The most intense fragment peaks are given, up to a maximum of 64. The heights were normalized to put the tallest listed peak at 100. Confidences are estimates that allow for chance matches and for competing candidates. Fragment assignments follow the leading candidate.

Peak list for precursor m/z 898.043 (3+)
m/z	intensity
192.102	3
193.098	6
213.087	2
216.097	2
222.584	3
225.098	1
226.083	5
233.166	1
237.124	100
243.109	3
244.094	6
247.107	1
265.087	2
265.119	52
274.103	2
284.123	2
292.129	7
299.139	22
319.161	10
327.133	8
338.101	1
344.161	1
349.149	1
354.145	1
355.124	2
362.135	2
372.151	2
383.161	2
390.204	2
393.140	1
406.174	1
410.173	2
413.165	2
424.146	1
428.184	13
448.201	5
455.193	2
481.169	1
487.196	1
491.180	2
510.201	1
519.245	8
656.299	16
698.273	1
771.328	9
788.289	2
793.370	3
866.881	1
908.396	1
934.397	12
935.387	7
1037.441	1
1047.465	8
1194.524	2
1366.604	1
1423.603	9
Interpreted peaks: internal NE-CO = 216.10, internal NE-H2O = 226.08, a2 = 237.12, internal QN = 243.11, internal NE = 244.09, b2-H2O = 247.11, b2 = 265.12, internal ESG = 274.10, internal YQ = 292.13, internal YY-CO = 299.14, y3 = 319.16, internal YY = 327.13, internal QNE = 372.15, internal YGGD = 393.14, internal YQN = 406.17, b3-H2O = 410.17, b3 = 428.18, y4 = 448.20, internal YYQ = 455.19, internal YDHA = 487.20, y5 = 519.25, y6 = 656.30, y7 = 771.33, y8 = 934.40, y9 = 1047.47, y10 = 1194.52, y12 = 1366.60, y13 = 1423.60
Likeliest peptide: TYYYQNESGYGGDFIYDHAEGDK
Chance of being right: 0.99
Not ruled out: n/a
Mods: none; Molecular formula: C121H158N28O43; Calculated monoisotopic mass: 2691.1038 Da; Backbone bonds with an ion: 12 of 22; Protein's organism: Sordaria macrospora; Neutral mass: 2691.107 Da; Residues whose order the peaks leave open: T1-Y2, Y4-Y10, G12-D13, G21-K23

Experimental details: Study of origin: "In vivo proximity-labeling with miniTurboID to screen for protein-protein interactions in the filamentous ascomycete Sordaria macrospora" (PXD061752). Taxon: Sordaria macrospora. Mycelium grown 3 days in BMM, biotin pulse; lysis, Strep-Tactin affinity capture of biotinylated proteins, SDS-PAGE, in-gel trypsin digestion, C18 StageTips; nanoLC C18 on Q Exactive HF, data-dependent top10 HCD; MaxQuant LFQ. Digest: trypsin. Instrument: Q Exactive HF. The software merged each recognised isotope cluster into one peak at charge 1.